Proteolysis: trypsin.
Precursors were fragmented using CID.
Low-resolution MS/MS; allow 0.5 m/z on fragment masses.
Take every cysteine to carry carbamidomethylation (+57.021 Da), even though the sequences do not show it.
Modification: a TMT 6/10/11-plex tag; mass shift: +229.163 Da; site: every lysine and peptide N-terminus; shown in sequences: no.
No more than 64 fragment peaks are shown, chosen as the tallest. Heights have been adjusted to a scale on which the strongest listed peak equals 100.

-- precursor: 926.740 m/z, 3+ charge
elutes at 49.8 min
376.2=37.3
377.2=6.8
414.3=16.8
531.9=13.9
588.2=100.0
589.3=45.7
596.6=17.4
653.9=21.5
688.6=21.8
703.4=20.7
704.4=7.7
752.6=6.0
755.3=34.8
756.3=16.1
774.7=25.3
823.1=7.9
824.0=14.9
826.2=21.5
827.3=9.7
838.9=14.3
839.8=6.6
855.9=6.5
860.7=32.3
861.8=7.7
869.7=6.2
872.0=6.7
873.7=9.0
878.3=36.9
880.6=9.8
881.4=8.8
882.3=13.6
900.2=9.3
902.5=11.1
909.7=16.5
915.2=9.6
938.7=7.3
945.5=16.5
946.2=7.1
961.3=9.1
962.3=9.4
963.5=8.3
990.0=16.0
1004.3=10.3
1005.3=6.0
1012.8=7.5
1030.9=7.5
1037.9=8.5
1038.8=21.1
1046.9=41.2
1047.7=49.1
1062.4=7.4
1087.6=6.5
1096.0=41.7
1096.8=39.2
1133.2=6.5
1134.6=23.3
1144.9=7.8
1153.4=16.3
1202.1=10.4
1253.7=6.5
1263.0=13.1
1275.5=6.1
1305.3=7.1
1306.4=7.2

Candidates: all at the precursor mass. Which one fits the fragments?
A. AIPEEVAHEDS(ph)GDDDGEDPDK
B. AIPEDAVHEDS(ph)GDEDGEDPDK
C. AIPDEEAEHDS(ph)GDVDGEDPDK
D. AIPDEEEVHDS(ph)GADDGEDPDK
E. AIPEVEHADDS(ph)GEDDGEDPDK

Chosen: B (AIPEDAVHEDS(ph)GDEDGEDPDK). Counting the matched b and y ions gives 12 for A, 22 for B, 15 for C, 13 for D and 16 for E.

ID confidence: 0.99
Peak labels:
ion	m/z
y3	588.2
y3 isotope	589.3
b18++	1096.0
b18-H3PO4++	1046.9
y1	376.2
y14-H3PO4++	878.3
b5	755.3
b13-H3PO4++	774.7
y18++	1134.6
b11-H3PO4++	688.6
b6	826.2
b10++	653.9
b17++	1038.8
y4	703.4
b9++	596.6
b2	414.3
b15++	945.5
b20-H3PO4++	1153.4
b5 isotope	756.3
b14-H3PO4++	838.9
b8++	531.9
b20++	1202.1
y7	1004.3
b6 isotope	827.3
b13++	823.1
y4 isotope	704.4
b8	1062.4
b10	1306.4
y10	1305.3
y1 isotope	377.2
y7 isotope	1005.3